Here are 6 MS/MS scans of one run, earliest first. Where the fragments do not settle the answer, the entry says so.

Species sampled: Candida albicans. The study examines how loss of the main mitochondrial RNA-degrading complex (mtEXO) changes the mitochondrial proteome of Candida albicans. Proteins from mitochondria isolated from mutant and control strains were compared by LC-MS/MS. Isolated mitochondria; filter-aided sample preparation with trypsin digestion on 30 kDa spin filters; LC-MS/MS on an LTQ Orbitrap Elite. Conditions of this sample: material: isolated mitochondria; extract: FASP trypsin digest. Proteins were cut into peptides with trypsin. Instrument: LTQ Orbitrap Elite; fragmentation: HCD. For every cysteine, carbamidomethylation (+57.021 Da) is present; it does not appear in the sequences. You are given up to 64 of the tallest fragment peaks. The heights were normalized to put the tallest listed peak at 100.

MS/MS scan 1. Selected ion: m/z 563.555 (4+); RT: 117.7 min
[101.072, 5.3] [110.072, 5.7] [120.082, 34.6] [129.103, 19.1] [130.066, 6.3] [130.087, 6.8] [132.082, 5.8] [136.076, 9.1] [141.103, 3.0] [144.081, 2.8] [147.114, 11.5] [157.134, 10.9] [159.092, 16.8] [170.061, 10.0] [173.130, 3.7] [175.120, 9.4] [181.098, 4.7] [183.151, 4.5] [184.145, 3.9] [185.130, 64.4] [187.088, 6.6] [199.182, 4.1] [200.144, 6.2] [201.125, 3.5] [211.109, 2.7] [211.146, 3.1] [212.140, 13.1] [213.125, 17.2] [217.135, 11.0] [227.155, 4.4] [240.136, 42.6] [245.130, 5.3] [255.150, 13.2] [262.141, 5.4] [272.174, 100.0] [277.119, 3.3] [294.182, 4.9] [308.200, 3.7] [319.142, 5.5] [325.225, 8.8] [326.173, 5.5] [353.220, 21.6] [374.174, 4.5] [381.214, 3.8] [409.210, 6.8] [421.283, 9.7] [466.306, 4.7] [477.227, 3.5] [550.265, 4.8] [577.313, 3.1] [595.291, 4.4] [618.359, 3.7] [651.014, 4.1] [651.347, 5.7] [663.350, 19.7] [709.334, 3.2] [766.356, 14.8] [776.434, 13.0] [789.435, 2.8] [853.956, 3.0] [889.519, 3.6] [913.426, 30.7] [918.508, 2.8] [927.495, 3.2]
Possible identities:
1. WIPFEVKDEKDQLQLSFK as its M+1 isotope (90%)
Assigned peaks:
[101.072, 5.3][immonium Q] [110.072, 5.7][?] [120.082, 34.6][immonium F] [129.103, 19.1][y_1-H2O] [130.066, 6.3][?] [130.087, 6.8][y_1-NH3] [132.082, 5.8][?] [136.076, 9.1][?] [141.103, 3.0][?] [144.081, 2.8][?] [147.114, 11.5][y_1] [157.134, 10.9][?] [159.092, 16.8][immonium W] [170.061, 10.0][?] [173.130, 3.7][?] [175.120, 9.4][?] [181.098, 4.7][?] [183.151, 4.5][?] [184.145, 3.9][?] [185.130, 64.4][?] [187.088, 6.6][?] [199.182, 4.1][?] [200.144, 6.2][?] [201.125, 3.5][?] [211.109, 2.7][?] [211.146, 3.1][?] [212.140, 13.1][?] [213.125, 17.2][?] [217.135, 11.0][?] [227.155, 4.4][?] [240.136, 42.6][?] [245.130, 5.3][?] [255.150, 13.2][?] [262.141, 5.4][?] [272.174, 100.0][a_2] [277.119, 3.3][?] [294.182, 4.9][y_2] [308.200, 3.7][?] [319.142, 5.5][?] [325.225, 8.8][?] [326.173, 5.5][?] [353.220, 21.6][?] [374.174, 4.5][internal PFE] [381.214, 3.8][y_3] [409.210, 6.8][?] [421.283, 9.7][?] [466.306, 4.7][?] [477.227, 3.5][?] [550.265, 4.8][?] [577.313, 3.1][?] [595.291, 4.4][?] [618.359, 3.7][?] [651.014, 4.1][y_16+++] [651.347, 5.7][y_16+++ M+1] [663.350, 19.7][?] [709.334, 3.2][?] [766.356, 14.8][?] [776.434, 13.0][?] [789.435, 2.8][y_13++] [853.956, 3.0][y_14++] [889.519, 3.6][?] [913.426, 30.7][?] [918.508, 2.8][?] [927.495, 3.2][y_15++]

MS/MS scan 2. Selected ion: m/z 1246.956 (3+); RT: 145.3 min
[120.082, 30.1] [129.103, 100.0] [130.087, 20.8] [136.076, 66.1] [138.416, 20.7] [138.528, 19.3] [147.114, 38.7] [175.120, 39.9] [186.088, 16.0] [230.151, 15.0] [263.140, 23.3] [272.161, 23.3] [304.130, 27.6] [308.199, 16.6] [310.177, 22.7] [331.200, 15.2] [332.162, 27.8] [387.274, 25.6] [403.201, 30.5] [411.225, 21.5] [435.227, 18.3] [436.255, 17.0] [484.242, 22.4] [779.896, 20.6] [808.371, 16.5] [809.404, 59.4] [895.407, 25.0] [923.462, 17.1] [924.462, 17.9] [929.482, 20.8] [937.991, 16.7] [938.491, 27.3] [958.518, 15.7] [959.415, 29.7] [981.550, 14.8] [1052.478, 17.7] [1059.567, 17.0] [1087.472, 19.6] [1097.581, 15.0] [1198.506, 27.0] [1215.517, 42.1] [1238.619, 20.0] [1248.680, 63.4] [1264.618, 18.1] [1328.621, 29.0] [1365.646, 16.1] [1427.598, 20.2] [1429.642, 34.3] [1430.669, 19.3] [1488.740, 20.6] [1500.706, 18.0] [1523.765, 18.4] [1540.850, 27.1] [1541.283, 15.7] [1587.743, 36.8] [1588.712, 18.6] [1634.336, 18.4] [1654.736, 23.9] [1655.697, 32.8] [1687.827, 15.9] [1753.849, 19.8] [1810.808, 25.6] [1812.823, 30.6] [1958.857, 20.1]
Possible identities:
1. STKPPIQLFGIDGTYANALYSATIQQSDM(ox)AQTYK as its M+1 isotope (85%)
Assigned peaks:
[120.082, 30.1][immonium F] [129.103, 100.0][y_1-H2O] [130.087, 20.8][y_1-NH3] [136.076, 66.1][immonium Y] [138.416, 20.7][?] [138.528, 19.3][?] [147.114, 38.7][y_1] [175.120, 39.9][?] [186.088, 16.0][?] [230.151, 15.0][?] [263.140, 23.3][?] [272.161, 23.3][?] [304.130, 27.6][?] [308.199, 16.6][internal PPI] [310.177, 22.7][y_2] [331.200, 15.2][?] [332.162, 27.8][?] [387.274, 25.6][?] [403.201, 30.5][?] [411.225, 21.5][y_3] [435.227, 18.3][internal ALYS] [436.255, 17.0][internal PPIQ] [484.242, 22.4][?] [779.896, 20.6][?] [808.371, 16.5][?] [809.404, 59.4][?] [895.407, 25.0][?] [923.462, 17.1][?] [924.462, 17.9][?] [929.482, 20.8][b_18-NH3++] [937.991, 16.7][b_18++] [938.491, 27.3][b_18++ M+1] [958.518, 15.7][?] [959.415, 29.7][y_8] [981.550, 14.8][?] [1052.478, 17.7][?] [1059.567, 17.0][?] [1087.472, 19.6][y_9] [1097.581, 15.0][?] [1198.506, 27.0][y_10-NH3] [1215.517, 42.1][y_10] [1238.619, 20.0][?] [1248.680, 63.4][?] [1264.618, 18.1][y_11-CH4SO] [1328.621, 29.0][y_11] [1365.646, 16.1][?] [1427.598, 20.2][?] [1429.642, 34.3][?] [1430.669, 19.3][?] [1488.740, 20.6][?] [1500.706, 18.0][y_13] [1523.765, 18.4][?] [1540.850, 27.1][?] [1541.283, 15.7][?] [1587.743, 36.8][y_14] [1588.712, 18.6][?] [1634.336, 18.4][?] [1654.736, 23.9][?] [1655.697, 32.8][?] [1687.827, 15.9][?] [1753.849, 19.8][?] [1810.808, 25.6][?] [1812.823, 30.6][?] [1958.857, 20.1][?]

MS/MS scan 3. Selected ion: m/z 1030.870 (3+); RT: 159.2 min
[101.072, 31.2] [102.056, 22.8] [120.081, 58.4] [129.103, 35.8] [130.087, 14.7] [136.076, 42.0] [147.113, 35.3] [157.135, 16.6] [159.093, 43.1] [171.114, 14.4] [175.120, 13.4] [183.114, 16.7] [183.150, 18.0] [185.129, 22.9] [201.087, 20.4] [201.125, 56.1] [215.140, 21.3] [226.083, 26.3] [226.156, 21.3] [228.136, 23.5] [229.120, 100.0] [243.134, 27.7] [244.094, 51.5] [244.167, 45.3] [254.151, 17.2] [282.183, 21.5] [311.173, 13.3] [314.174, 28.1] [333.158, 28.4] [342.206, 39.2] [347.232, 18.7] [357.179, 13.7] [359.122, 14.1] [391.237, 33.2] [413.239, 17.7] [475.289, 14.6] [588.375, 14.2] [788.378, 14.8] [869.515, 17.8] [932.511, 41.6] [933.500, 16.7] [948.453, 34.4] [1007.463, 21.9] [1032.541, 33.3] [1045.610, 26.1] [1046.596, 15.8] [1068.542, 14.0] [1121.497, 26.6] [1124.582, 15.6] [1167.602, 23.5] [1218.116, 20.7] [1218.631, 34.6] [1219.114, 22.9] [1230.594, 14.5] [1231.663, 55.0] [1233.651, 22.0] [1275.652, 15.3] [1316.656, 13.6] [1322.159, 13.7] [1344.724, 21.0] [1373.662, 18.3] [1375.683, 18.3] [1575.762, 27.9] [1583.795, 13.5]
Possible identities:
1. VELAELTSIGNSLTINKN(deam)DDLTELDFPK (20%)
2. VELAELTSIGNSLTIN(deam)KNDDLTELDFPK (20%)
3. VELAELTSIGNSLTINKNDDLTELDFPK as its M+1 isotope (20%)
4. VELAELTSIGN(deam)SLTINKNDDLTELDFPK (15%)
Assigned peaks under the best match:
[101.072, 31.2][?] [102.056, 22.8][immonium E] [120.081, 58.4][immonium F] [129.103, 35.8][y_1-H2O] [130.087, 14.7][y_1-NH3] [136.076, 42.0][?] [147.113, 35.3][y_1] [157.135, 16.6][?] [159.093, 43.1][?] [171.114, 14.4][?] [175.120, 13.4][?] [183.114, 16.7][?] [183.150, 18.0][?] [185.129, 22.9][?] [201.087, 20.4][?] [201.125, 56.1][a_2] [215.140, 21.3][?] [226.083, 26.3][?] [226.156, 21.3][y_2-H2O] [228.136, 23.5][?] [229.120, 100.0][b_2] [243.134, 27.7][?] [244.094, 51.5][?] [244.167, 45.3][y_2] [254.151, 17.2][?] [282.183, 21.5][?] [311.173, 13.3][?] [314.174, 28.1][internal ELA] [333.158, 28.4][?] [342.206, 39.2][b_3] [347.232, 18.7][?] [357.179, 13.7][?] [359.122, 14.1][?] [391.237, 33.2][y_3] [413.239, 17.7][b_4] [475.289, 14.6][?] [588.375, 14.2][?] [788.378, 14.8][?] [869.515, 17.8][?] [932.511, 41.6][?] [933.500, 16.7][?] [948.453, 34.4][?] [1007.463, 21.9][?] [1032.541, 33.3][?] [1045.610, 26.1][?] [1046.596, 15.8][?] [1068.542, 14.0][?] [1121.497, 26.6][?] [1124.582, 15.6][y_20++] [1167.602, 23.5][?] [1218.116, 20.7][?] [1218.631, 34.6][y_22++] [1219.114, 22.9][?] [1230.594, 14.5][?] [1231.663, 55.0][?] [1233.651, 22.0][?] [1275.652, 15.3][?] [1316.656, 13.6][?] [1322.159, 13.7][?] [1344.724, 21.0][?] [1373.662, 18.3][?] [1375.683, 18.3][?] [1575.762, 27.9][?] [1583.795, 13.5][?]

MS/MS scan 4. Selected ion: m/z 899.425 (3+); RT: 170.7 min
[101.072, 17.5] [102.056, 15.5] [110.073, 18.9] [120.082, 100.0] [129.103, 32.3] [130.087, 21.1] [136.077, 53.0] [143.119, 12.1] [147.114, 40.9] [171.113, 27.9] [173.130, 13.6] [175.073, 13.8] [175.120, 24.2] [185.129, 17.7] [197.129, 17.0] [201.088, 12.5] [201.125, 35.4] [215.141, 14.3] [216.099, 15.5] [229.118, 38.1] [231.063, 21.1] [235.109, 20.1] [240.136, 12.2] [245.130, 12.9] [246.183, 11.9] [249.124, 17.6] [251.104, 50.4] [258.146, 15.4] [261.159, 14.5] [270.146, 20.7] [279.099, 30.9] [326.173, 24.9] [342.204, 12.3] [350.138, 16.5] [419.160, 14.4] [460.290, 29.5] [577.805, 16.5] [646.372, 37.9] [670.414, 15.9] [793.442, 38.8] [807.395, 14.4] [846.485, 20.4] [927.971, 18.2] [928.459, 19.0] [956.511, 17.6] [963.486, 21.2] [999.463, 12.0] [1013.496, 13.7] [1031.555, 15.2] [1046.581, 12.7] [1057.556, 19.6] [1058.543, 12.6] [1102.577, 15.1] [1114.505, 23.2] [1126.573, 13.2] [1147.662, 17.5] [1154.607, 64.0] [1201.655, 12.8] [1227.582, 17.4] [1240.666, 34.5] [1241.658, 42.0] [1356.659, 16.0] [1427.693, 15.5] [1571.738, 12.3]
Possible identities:
1. DDISGQTFFITN(deam)DSPTYFWTLAR (45%)
2. DDISGQ(deam)TFFITNDSPTYFWTLAR (35%)
3. DDISGQTFFITNDSPTYFWTLAR as its M+1 isotope (10%)
The 1 Da shift has two readings: isotope or deamidation.
Assigned peaks under the best match:
[101.072, 17.5][immonium Q] [102.056, 15.5][?] [110.073, 18.9][?] [120.082, 100.0][immonium F] [129.103, 32.3][?] [130.087, 21.1][?] [136.077, 53.0][immonium Y] [143.119, 12.1][?] [147.114, 40.9][?] [171.113, 27.9][?] [173.130, 13.6][?] [175.073, 13.8][?] [175.120, 24.2][y_1] [185.129, 17.7][?] [197.129, 17.0][?] [201.088, 12.5][?] [201.125, 35.4][?] [215.141, 14.3][?] [216.099, 15.5][?] [229.118, 38.1][?] [231.063, 21.1][b_2] [235.109, 20.1][?] [240.136, 12.2][internal ISG-H2O] [245.130, 12.9][?] [246.183, 11.9][?] [249.124, 17.6][?] [251.104, 50.4][?] [258.146, 15.4][internal ISG] [261.159, 14.5][?] [270.146, 20.7][?] [279.099, 30.9][?] [326.173, 24.9][?] [342.204, 12.3][?] [350.138, 16.5][?] [419.160, 14.4][?] [460.290, 29.5][y_4] [577.805, 16.5][y_9++] [646.372, 37.9][y_5] [670.414, 15.9][?] [793.442, 38.8][y_6] [807.395, 14.4][?] [846.485, 20.4][?] [927.971, 18.2][?] [928.459, 19.0][?] [956.511, 17.6][y_7] [963.486, 21.2][?] [999.463, 12.0][?] [1013.496, 13.7][?] [1031.555, 15.2][?] [1046.581, 12.7][?] [1057.556, 19.6][y_8] [1058.543, 12.6][?] [1102.577, 15.1][?] [1114.505, 23.2][?] [1126.573, 13.2][?] [1147.662, 17.5][?] [1154.607, 64.0][y_9] [1201.655, 12.8][?] [1227.582, 17.4][?] [1240.666, 34.5][?] [1241.658, 42.0][?] [1356.659, 16.0][y_11] [1427.693, 15.5][?] [1571.738, 12.3][?]

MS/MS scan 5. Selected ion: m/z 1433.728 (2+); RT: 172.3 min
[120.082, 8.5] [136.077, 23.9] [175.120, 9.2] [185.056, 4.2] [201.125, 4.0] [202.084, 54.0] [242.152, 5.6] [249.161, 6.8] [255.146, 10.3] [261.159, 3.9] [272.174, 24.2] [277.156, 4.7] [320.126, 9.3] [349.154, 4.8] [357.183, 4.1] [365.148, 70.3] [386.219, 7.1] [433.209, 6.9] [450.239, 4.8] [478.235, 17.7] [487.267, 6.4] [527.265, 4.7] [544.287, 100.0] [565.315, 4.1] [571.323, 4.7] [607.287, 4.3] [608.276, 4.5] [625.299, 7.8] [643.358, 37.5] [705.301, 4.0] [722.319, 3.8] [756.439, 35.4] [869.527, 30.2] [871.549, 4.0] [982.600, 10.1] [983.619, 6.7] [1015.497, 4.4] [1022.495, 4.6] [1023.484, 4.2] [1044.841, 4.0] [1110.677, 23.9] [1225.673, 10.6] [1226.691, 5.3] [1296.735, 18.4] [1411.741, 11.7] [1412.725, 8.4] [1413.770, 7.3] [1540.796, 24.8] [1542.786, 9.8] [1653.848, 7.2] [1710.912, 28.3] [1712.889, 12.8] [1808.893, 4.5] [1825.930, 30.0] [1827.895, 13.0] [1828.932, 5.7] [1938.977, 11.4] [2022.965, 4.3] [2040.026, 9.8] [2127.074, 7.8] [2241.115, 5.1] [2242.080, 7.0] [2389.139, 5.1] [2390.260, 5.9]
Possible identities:
1. SNYIFNSTIDGIEDADQILLVGTNPR as its M+1 isotope (99%)
Assigned peaks:
[120.082, 8.5][immonium F] [136.077, 23.9][immonium Y] [175.120, 9.2][y_1] [185.056, 4.2][b_2-NH3] [201.125, 4.0][?] [202.084, 54.0][b_2] [242.152, 5.6][internal QI] [249.161, 6.8][internal YI-CO] [255.146, 10.3][y_2-NH3] [261.159, 3.9][internal IF] [272.174, 24.2][y_2] [277.156, 4.7][internal YI] [320.126, 9.3][?] [349.154, 4.8][internal FNS] [357.183, 4.1][?] [365.148, 70.3][b_3] [386.219, 7.1][y_3] [433.209, 6.9][?] [450.239, 4.8][a_4] [478.235, 17.7][b_4] [487.267, 6.4][y_4] [527.265, 4.7][y_5-NH3] [544.287, 100.0][y_5] [565.315, 4.1][?] [571.323, 4.7][?] [607.287, 4.3][b_5-H2O] [608.276, 4.5][b_5-NH3] [625.299, 7.8][b_5] [643.358, 37.5][y_6] [705.301, 4.0][?] [722.319, 3.8][b_6-NH3] [756.439, 35.4][y_7] [869.527, 30.2][y_8] [871.549, 4.0][?] [982.600, 10.1][y_9] [983.619, 6.7][?] [1015.497, 4.4][?] [1022.495, 4.6][b_9-H2O] [1023.484, 4.2][b_9-NH3] [1044.841, 4.0][?] [1110.677, 23.9][y_10] [1225.673, 10.6][y_11] [1226.691, 5.3][?] [1296.735, 18.4][y_12] [1411.741, 11.7][y_13] [1412.725, 8.4][?] [1413.770, 7.3][?] [1540.796, 24.8][y_14] [1542.786, 9.8][?] [1653.848, 7.2][y_15] [1710.912, 28.3][y_16] [1712.889, 12.8][?] [1808.893, 4.5][y_17-NH3] [1825.930, 30.0][y_17] [1827.895, 13.0][?] [1828.932, 5.7][?] [1938.977, 11.4][y_18] [2022.965, 4.3][?] [2040.026, 9.8][y_19] [2127.074, 7.8][y_20] [2241.115, 5.1][y_21] [2242.080, 7.0][?] [2389.139, 5.1][?] [2390.260, 5.9][?]

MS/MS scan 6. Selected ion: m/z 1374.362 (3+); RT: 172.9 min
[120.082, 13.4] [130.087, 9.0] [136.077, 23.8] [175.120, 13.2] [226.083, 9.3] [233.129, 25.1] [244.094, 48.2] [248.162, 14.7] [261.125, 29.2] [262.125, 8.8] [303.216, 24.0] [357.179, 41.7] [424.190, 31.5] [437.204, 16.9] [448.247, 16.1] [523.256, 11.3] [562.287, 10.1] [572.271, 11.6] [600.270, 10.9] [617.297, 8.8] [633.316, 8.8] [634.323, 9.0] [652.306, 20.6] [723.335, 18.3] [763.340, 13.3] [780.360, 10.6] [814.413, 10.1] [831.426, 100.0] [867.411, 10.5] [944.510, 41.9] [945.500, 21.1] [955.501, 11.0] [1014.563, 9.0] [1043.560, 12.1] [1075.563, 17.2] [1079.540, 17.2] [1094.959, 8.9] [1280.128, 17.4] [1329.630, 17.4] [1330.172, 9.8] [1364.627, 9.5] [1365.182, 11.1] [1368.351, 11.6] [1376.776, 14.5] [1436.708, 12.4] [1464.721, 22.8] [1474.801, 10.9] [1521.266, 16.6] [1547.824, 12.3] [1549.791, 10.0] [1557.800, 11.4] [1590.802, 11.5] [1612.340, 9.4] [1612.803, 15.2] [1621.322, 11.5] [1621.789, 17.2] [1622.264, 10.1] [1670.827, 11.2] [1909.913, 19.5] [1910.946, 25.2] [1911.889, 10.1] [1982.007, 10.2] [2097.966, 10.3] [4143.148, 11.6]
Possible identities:
1. QDLPYYVEALGNVVSNTQFAPHEFN(deam)EIVLPTANAETK as its M+1 isotope (90%)
Assigned peaks:
[120.082, 13.4][immonium F] [130.087, 9.0][y_1-NH3] [136.077, 23.8][immonium Y] [175.120, 13.2][?] [226.083, 9.3][b_2-H2O] [233.129, 25.1][internal PY-CO] [244.094, 48.2][b_2] [248.162, 14.7][y_2] [261.125, 29.2][internal PY] [262.125, 8.8][?] [303.216, 24.0][?] [357.179, 41.7][b_3] [424.190, 31.5][internal PYY] [437.204, 16.9][b_4-NH3] [448.247, 16.1][y_4] [523.256, 11.3][internal PYYV] [562.287, 10.1][y_5] [572.271, 11.6][?] [600.270, 10.9][b_5-NH3] [617.297, 8.8][b_5] [633.316, 8.8][y_6] [634.323, 9.0][y_6 M+1] [652.306, 20.6][internal PYYVE] [723.335, 18.3][internal PYYVEA] [763.340, 13.3][b_6-NH3] [780.360, 10.6][b_6] [814.413, 10.1][y_8-NH3] [831.426, 100.0][y_8] [867.411, 10.5][?] [944.510, 41.9][y_9] [945.500, 21.1][?] [955.501, 11.0][?] [1014.563, 9.0][?] [1043.560, 12.1][y_10] [1075.563, 17.2][?] [1079.540, 17.2][?] [1094.959, 8.9][?] [1280.128, 17.4][y_23++] [1329.630, 17.4][y_24++] [1330.172, 9.8][?] [1364.627, 9.5][?] [1365.182, 11.1][?] [1368.351, 11.6][parent-NH3+++] [1376.776, 14.5][?] [1436.708, 12.4][?] [1464.721, 22.8][y_27++] [1474.801, 10.9][?] [1521.266, 16.6][y_28++] [1547.824, 12.3][y_14] [1549.791, 10.0][?] [1557.800, 11.4][?] [1590.802, 11.5][?] [1612.340, 9.4][y_30-H2O++] [1612.803, 15.2][y_30-NH3++] [1621.322, 11.5][y_30++] [1621.789, 17.2][?] [1622.264, 10.1][?] [1670.827, 11.2][y_31++] [1909.913, 19.5][?] [1910.946, 25.2][y_17] [1911.889, 10.1][?] [1982.007, 10.2][y_18] [2097.966, 10.3][?] [4143.148, 11.6][?]